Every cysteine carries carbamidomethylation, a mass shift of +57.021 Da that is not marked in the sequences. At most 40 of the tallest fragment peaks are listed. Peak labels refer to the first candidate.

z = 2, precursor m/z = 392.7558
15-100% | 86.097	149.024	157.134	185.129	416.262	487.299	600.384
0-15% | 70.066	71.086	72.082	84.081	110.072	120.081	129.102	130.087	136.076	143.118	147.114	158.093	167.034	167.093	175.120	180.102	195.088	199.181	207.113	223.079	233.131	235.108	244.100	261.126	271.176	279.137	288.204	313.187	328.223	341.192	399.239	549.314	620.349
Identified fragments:
175.120	y1
288.204	y2
416.262	y3
487.299	y4
600.384	y5
185.129	b2
158.093	y1-NH3
271.176	y2-NH3
399.239	y3-NH3
157.134	a2
313.187	internal-LAQ
86.097	L/I immonium
What it could be:
  ALLAQLR (0.99)
Modified residues: none | Chemical formula: C35H65N11O9 | Error: +0.5 ppm | Intensity explained: 69% | Backbone bonds with an ion: 5 of 6 | Protein match: Methylglutaconyl-CoA hydratase (BJF96_g4954, A0A2J8ER99) | Precursor neutral mass: 783.497 Da | Stretches of unproven order: A1-L2

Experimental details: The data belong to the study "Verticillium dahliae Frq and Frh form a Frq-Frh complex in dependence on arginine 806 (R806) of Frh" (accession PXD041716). Source species: Verticillium dahliae JR2. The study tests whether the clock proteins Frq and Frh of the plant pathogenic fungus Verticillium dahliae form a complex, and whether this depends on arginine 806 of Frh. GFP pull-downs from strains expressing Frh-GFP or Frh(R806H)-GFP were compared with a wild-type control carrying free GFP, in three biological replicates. The sample: strain: JR2; material: mycelium; medium: simulated xylem medium; time: 2 days; extract: GFP pull-down eluate. The digest was prepared with trypsin. Recorded on Q Exactive HF. Where isotope peaks gave a fragment's charge, it was converted to its singly charged m/z.